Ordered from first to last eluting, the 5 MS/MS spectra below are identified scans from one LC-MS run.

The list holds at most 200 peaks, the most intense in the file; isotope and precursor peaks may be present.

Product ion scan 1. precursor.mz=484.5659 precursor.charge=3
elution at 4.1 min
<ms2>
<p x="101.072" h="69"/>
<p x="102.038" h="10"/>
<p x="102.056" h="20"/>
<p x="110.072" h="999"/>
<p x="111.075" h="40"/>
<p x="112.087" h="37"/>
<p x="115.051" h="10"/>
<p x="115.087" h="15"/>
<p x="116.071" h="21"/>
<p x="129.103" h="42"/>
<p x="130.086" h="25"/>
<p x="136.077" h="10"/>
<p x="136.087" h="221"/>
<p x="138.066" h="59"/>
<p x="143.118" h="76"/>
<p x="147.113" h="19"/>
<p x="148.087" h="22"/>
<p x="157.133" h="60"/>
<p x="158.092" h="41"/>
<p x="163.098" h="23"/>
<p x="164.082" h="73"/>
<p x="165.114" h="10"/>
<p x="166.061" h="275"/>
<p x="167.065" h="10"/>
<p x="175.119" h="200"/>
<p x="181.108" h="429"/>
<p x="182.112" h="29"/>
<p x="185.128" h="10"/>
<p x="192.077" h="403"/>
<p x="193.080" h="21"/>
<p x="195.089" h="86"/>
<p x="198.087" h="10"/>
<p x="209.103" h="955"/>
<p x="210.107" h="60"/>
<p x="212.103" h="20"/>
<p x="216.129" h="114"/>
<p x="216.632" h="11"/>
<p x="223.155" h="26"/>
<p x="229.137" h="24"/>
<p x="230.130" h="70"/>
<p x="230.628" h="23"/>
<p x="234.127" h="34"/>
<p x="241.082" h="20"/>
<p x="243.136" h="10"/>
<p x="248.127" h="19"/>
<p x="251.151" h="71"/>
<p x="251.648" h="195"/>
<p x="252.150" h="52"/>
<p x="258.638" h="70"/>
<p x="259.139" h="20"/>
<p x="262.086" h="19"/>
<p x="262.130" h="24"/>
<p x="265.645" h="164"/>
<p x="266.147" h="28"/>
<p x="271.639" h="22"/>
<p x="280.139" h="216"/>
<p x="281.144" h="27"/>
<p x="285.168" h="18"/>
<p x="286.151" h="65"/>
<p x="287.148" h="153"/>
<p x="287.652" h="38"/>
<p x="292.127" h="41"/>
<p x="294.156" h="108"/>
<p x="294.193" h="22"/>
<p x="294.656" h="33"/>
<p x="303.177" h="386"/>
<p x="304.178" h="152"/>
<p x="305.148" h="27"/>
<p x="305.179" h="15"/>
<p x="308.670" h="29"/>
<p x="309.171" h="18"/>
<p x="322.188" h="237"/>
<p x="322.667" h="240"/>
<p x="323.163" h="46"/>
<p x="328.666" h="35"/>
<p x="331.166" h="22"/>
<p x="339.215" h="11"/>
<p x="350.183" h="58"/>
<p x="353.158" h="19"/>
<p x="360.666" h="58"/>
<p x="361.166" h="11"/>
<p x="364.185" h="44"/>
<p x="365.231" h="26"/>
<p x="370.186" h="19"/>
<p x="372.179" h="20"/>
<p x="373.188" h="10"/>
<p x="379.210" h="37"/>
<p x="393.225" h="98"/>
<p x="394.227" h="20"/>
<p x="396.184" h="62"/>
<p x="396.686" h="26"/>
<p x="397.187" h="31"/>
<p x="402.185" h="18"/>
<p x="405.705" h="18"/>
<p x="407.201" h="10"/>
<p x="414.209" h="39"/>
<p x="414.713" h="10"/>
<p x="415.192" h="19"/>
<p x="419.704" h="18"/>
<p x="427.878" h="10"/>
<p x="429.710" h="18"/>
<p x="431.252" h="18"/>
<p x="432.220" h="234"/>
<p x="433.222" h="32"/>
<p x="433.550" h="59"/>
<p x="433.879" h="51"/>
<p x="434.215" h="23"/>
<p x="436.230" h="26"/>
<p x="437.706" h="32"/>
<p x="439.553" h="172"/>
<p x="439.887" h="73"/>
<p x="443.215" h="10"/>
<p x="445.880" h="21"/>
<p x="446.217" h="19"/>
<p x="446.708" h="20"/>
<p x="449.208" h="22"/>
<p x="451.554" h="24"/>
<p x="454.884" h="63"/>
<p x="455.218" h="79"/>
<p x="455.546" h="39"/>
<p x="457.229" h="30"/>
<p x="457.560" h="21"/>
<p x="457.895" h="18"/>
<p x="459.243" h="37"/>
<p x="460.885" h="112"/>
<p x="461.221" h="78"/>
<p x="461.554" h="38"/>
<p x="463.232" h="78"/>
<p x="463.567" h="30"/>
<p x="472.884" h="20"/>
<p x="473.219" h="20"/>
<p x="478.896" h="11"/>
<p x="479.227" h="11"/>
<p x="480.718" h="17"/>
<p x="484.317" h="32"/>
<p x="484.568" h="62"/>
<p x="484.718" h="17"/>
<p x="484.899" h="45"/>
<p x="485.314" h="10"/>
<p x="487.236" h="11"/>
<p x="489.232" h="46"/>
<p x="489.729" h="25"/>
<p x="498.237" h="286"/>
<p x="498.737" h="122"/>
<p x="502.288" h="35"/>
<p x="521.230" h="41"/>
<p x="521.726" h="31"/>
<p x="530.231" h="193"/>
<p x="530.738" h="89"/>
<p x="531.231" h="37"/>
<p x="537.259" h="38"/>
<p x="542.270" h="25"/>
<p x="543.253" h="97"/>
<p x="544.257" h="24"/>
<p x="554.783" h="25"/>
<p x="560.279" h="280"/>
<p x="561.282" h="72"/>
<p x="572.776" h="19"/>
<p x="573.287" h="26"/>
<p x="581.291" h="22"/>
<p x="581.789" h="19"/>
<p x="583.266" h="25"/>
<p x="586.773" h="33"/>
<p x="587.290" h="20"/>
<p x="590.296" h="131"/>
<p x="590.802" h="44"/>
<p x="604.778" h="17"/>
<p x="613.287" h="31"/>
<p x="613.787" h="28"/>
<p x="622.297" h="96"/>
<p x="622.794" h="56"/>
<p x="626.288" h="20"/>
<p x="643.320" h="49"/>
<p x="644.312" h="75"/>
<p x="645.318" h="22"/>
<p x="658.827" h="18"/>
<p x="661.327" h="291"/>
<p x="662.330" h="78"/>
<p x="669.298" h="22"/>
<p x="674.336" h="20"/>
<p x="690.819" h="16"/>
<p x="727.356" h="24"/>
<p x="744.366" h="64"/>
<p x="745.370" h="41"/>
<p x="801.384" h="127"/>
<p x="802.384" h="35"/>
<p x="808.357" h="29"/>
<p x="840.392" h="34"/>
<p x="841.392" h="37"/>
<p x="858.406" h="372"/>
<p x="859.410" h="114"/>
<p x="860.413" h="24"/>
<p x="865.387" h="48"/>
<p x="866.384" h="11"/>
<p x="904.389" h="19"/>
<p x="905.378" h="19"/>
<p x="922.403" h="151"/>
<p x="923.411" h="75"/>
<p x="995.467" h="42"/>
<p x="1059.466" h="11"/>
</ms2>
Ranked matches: {"AHALHGGM[Oxidation]TQEQR": "99%"}
Theoretical neutral mass: 1450.6735 Da
Peak identities: y1 (175.119), y2 (303.177), y3 (432.220), y4 (560.279), y5 (661.327), y5++ (331.166), y6 (808.357), y7 (865.387), y8 (922.403), y9 (1059.466), y9++ (530.231), y10++ (586.773), y11++ (622.297), y12++ (690.819), y12+++ (460.885), b2 (209.103), b3 (280.139), b4 (393.225), b5++ (265.645), b6++ (294.156), b7++ (322.667), b8++ (396.184), b9++ (446.708), y1-NH3 (158.092), y2-H2O (285.168), y2-NH3 (286.151), y3-H2O (414.209), y3-NH3 (415.192), y4-H2O (542.270), y4-NH3 (543.253), y4-H2O++ (271.639), y5-H2O (643.320), y6-CH4SO (744.366), y7-CH4SO (801.384), y8-CH4SO (858.406), y8-H2O (904.389), y8-NH3 (905.378), y9-CH4SO (995.467), y9-CH4SO++ (498.237), y9-H2O++ (521.230), y9-NH3++ (521.726), y10-CH4SO++ (554.783), y11-CH4SO++ (590.296), y11-H2O++ (613.287), y12-CH4SO++ (658.827), b3-H2O (262.130), b9-H2O++ (437.706), a2 (181.108), a4 (365.231), p-CH4SO+++ (463.232), p+++ (484.568), int(GG) (115.051), int(AL-CO) (157.133), int(AL) (185.128), int(HG) (195.089), int(LH-CO) (223.155), int(LH) (251.151), int(GGM[Oxidation]) (262.086), int(HAL) (322.188), int(ALHG) (379.210), int(HALH) (459.243), Q immonium (101.072), E immonium (102.056), H immonium (110.072), R-NH3 immonium (112.087), H immonium M+1 (111.075), a2 M+1 (182.112), b2 M+1 (210.107), b5++ M+1 (266.147), b3 M+1 (281.144), b6++ M+1 (294.656), y2 M+1 (304.178), y2 M+2 (305.179), b4 M+1 (394.227), b8++ M+1 (396.686), y3 M+1 (433.222), y12+++ M+1 (461.221), y12+++ M+2 (461.554), p-CH4SO+++ M+1 (463.567), p+++ M+1 (484.899), y9-CH4SO++ M+1 (498.737), y9++ M+1 (530.738), y4-NH3 M+1 (544.257), y4 M+1 (561.282), y11-CH4SO++ M+1 (590.802), y11-H2O++ M+1 (613.787), y11++ M+1 (622.794), y5 M+1 (662.330), y6-CH4SO M+1 (745.370), y7-CH4SO M+1 (802.384), y8-CH4SO M+1 (859.410), y8-CH4SO M+2 (860.413), y7 M+1 (866.384), y8 M+1 (923.411)

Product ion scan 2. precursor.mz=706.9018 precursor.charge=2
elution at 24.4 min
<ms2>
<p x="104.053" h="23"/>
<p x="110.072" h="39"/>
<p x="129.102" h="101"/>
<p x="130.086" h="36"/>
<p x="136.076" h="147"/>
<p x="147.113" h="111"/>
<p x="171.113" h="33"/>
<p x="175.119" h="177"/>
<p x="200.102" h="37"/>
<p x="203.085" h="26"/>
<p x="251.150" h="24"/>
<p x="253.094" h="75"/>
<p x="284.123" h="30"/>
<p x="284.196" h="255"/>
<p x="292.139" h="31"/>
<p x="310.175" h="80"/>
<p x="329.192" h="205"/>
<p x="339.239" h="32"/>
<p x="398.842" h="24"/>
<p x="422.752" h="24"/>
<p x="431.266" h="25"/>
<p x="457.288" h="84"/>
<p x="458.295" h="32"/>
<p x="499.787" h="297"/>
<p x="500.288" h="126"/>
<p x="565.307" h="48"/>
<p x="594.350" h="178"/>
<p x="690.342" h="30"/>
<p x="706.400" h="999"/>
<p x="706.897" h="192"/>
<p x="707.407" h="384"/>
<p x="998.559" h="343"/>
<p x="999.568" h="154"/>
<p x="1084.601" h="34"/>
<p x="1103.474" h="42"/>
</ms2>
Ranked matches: {"IGIMPGHIHKPGR": "99%"}
Theoretical neutral mass: 1411.7871 Da
Peak identities: y1 (175.119), y3 (329.192), y4 (457.288), y5 (594.350), y7++ (422.752), y9 (998.559), y9++ (499.787), y10++ (565.307), b2 (171.113), b3 (284.196), b10 (1084.601), p++ (706.897), int(HI) (251.150), int(PGH) (292.139), M immonium (104.053), H immonium (110.072), y4 M+1 (458.295), y9++ M+1 (500.288), y9 M+1 (999.568)

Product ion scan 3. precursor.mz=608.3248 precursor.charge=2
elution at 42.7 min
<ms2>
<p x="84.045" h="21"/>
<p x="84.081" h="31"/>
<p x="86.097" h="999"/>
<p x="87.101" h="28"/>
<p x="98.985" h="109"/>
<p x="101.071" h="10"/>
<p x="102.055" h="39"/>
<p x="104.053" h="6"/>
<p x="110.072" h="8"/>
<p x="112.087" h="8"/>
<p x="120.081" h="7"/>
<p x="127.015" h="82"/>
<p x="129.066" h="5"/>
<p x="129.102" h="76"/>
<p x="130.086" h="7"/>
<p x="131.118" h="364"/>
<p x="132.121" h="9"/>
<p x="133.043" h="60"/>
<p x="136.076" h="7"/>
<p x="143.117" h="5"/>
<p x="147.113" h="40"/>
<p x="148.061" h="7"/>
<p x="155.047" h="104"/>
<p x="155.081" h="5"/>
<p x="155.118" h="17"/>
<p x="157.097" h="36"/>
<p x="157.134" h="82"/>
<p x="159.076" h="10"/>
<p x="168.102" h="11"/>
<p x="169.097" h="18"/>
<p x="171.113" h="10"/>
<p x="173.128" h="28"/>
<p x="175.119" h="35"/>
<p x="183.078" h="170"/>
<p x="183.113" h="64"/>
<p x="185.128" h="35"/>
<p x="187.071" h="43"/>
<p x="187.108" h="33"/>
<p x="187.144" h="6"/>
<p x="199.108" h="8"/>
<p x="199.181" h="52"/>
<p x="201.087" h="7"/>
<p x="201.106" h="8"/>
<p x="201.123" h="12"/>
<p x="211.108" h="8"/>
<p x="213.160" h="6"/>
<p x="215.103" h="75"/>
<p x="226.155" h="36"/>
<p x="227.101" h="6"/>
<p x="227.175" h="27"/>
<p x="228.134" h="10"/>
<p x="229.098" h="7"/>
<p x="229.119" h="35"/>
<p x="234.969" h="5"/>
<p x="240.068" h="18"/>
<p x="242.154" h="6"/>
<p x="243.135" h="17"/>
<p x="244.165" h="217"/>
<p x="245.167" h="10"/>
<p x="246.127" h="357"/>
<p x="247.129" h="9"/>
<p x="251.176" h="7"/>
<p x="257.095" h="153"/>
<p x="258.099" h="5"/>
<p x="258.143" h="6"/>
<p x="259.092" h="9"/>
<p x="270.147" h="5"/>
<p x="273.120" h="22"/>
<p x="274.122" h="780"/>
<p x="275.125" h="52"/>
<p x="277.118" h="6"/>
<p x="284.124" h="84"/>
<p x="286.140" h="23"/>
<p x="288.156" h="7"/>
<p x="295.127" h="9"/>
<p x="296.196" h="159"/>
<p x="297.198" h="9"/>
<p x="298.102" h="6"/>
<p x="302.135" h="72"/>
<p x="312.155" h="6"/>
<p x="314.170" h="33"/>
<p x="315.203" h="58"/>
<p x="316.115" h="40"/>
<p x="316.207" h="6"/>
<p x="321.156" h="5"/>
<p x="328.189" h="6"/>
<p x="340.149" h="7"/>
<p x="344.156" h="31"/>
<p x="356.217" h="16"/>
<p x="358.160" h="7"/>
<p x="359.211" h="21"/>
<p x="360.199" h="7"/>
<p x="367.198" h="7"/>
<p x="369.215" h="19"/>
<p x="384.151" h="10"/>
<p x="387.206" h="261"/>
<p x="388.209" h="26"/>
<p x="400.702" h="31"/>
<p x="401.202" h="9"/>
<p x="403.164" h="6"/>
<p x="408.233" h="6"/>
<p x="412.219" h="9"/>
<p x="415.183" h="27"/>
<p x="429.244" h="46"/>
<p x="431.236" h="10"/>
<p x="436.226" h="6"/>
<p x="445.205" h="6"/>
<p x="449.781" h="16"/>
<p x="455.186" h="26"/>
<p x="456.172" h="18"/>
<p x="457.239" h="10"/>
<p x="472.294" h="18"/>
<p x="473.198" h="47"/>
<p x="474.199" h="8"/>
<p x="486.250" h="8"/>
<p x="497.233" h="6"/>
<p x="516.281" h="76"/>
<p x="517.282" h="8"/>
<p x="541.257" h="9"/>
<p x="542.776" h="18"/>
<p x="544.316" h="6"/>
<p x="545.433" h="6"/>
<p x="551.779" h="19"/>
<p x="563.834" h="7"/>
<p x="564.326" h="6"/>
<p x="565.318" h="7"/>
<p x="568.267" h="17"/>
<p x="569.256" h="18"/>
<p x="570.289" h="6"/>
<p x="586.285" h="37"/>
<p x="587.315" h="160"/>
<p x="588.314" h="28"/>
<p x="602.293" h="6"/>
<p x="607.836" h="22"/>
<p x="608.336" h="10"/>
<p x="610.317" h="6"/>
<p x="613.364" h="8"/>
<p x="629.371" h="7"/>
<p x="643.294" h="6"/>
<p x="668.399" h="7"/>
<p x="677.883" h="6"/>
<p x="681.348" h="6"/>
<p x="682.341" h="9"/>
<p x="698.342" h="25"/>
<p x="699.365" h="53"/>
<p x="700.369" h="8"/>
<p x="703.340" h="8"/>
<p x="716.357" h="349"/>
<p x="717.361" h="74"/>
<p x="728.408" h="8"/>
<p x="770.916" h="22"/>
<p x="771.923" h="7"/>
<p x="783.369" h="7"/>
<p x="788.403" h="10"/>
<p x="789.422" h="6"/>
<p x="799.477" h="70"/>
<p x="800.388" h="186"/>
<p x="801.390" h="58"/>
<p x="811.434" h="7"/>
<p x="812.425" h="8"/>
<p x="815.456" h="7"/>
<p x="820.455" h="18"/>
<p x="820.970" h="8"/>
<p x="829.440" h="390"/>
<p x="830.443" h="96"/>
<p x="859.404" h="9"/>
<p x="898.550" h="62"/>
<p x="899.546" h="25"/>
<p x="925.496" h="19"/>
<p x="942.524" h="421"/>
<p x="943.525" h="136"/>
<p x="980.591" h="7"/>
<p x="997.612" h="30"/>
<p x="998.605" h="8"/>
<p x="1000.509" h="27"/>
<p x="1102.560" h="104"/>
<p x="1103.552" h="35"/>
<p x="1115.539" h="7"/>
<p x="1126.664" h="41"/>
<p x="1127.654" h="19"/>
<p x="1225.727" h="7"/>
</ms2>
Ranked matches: {"IC[Carbamidomethyl]LIEASNAPK": "99%"}
Theoretical neutral mass: 1214.6329 Da
Peak identities: y1 (147.113), y2 (244.165), y3 (315.203), y4 (429.244), y5 (516.281), y6 (587.315), y7 (716.357), y8 (829.440), y9 (942.524), y10 (1102.560), y10++ (551.779), b2 (274.122), b3 (387.206), y1-H2O (129.102), y1-NH3 (130.086), y2-H2O (226.155), y4-NH3 (412.219), y6-NH3 (570.289), y7-H2O (698.342), y8-H2O (811.434), y9-NH3 (925.496), y10-H2O++ (542.776), a2 (246.127), a3 (359.211), int(AS) (159.076), int(AP) (169.097), int(EA-H2O) (183.078), int(LI-CO) (199.181), int(EA) (201.087), int(LI) (227.175), int(IE) (243.135), int(ASN) (273.120), int(IEA) (314.170), int(ASNA) (344.156), int(LIE) (356.217), int(IEAS) (401.202), E-H2O immonium (84.045), K-NH3 immonium (84.081), L/I immonium (86.097), E immonium (102.055), C(cam) immonium (133.043), L/I immonium M+1 (87.101), y2 M+1 (245.167), a2 M+1 (247.129), b2 M+1 (275.125), y3 M+1 (316.207), b3 M+1 (388.209), y5 M+1 (517.282), y6 M+1 (588.314), y7 M+1 (717.361), y8 M+1 (830.443), y9 M+1 (943.525)

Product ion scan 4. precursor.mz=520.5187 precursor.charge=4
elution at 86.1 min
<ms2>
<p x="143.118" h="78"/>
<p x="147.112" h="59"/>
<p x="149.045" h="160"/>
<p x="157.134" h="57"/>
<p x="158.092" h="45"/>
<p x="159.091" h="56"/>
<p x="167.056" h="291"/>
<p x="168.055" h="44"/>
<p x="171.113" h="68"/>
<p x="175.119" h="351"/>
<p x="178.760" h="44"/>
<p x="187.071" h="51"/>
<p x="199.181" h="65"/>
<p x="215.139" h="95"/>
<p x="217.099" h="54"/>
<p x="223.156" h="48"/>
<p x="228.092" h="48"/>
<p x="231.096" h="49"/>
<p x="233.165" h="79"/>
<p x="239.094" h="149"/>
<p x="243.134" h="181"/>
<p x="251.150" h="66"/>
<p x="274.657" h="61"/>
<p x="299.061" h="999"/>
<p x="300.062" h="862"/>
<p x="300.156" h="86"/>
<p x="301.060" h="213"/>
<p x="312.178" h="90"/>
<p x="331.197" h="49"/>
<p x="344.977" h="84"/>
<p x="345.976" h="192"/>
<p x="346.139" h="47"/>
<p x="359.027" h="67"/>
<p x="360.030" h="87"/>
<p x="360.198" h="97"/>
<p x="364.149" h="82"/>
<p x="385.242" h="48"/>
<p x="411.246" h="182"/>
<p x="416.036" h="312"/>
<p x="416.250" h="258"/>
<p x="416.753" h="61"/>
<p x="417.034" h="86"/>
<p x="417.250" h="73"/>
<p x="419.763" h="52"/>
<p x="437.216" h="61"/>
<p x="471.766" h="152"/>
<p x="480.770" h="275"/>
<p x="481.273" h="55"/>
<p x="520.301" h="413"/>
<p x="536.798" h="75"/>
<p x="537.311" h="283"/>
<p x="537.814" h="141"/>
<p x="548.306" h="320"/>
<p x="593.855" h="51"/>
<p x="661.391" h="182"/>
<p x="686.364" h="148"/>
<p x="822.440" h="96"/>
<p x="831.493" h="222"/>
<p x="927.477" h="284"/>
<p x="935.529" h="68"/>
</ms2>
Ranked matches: {"FSEVEEDGLLEGILHVHR": "99%"}
Theoretical neutral mass: 2078.0433 Da
Peak identities: y1 (175.119), y2 (312.178), y3 (411.246), y4 (548.306), y4++ (274.657), y5 (661.391), y5++ (331.197), y7 (831.493), y7++ (416.250), y8++ (480.770), y9++ (537.311), y10++ (593.855), b3 (364.149), y1-NH3 (158.092), y8-H2O++ (471.766), b2-H2O (217.099), b3-H2O (346.139), int(LEG) (300.156), y7++ M+1 (416.753), y8++ M+1 (481.273), y9++ M+1 (537.814)

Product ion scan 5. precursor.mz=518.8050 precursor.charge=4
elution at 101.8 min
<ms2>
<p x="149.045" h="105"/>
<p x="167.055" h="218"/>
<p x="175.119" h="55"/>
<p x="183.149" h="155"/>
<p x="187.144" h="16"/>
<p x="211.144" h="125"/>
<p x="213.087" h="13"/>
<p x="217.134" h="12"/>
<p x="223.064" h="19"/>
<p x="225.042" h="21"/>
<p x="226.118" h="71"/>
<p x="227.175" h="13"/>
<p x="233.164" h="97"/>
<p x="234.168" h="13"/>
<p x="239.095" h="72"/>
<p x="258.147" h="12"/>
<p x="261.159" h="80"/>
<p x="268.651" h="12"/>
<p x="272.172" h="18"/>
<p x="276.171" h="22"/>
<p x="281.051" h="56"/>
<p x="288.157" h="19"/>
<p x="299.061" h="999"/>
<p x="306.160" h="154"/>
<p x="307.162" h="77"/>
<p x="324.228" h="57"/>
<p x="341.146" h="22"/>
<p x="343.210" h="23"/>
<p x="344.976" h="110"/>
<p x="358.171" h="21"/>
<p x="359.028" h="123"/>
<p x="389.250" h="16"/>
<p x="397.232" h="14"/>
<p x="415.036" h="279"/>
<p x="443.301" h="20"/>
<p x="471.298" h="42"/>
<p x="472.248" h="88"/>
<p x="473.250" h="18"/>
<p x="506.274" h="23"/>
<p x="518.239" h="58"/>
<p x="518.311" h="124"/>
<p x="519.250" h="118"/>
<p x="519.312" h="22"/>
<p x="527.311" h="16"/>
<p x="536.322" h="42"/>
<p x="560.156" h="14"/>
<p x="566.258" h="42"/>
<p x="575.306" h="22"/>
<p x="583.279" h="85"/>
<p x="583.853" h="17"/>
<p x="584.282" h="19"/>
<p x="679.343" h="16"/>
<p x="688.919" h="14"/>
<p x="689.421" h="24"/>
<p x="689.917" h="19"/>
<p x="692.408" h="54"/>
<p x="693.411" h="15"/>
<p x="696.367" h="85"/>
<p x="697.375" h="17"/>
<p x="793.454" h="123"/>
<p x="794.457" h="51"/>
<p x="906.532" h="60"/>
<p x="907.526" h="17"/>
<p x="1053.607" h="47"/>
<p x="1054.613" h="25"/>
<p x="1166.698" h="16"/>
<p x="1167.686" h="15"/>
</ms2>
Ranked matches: {"KDNPQLPLLFITGVFKGGK": "99%"}
Theoretical neutral mass: 2071.1830 Da
Peak identities: y3 (261.159), y4 (389.250), y5 (536.322), y7 (692.408), y8 (793.454), y8++ (397.232), y9 (906.532), y10 (1053.607), y10++ (527.311), y11 (1166.698), y11++ (583.853), y13++ (688.919), b3 (358.171), b5 (583.279), b6 (696.367), b2-H2O (226.118), b3-NH3 (341.146), b5-NH3 (566.258), b6-NH3 (679.343), int(LPL) (324.228), int(PLLF) (471.298), b5 M+1 (584.282), y7 M+1 (693.411), b6 M+1 (697.375), y8 M+1 (794.457), y10 M+1 (1054.613)

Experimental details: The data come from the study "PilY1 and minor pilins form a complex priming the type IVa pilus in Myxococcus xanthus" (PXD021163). The sample derives from Myxococcus xanthus DK 1622. Sample details: strain: DK1622 derivative. The sample was digested using trypsin. For these measurements the instrument was Q Exactive.